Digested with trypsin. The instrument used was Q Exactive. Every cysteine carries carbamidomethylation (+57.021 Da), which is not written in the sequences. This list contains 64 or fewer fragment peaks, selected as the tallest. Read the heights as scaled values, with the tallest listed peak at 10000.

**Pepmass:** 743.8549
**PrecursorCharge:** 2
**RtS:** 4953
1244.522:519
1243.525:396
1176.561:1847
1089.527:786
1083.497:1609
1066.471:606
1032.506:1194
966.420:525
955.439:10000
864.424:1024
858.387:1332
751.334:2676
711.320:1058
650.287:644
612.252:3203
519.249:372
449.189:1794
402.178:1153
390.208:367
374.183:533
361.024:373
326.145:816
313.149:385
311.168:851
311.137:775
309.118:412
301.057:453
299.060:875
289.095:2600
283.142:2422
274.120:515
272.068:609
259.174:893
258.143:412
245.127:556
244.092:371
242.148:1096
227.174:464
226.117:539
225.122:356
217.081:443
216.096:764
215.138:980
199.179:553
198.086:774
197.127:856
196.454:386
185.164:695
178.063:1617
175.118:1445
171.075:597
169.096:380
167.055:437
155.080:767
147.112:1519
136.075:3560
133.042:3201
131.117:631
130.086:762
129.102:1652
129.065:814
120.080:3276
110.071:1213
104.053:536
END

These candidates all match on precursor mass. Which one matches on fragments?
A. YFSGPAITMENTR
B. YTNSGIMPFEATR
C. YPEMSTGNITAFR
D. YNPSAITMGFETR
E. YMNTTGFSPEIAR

Option A.

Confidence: confident, 99%
Peak identities:
ion	m/z
y1	175.118
y3	390.208
y4	519.249
y5	650.287
y6	751.334
y7	864.424
y9	1032.506
y10	1089.527
y11	1176.561
b2	311.137
a2	283.142
int(GPA)	226.117
int(SGPA)	313.149
Imm-M	104.053
Imm-F	120.080
Imm-Y	136.075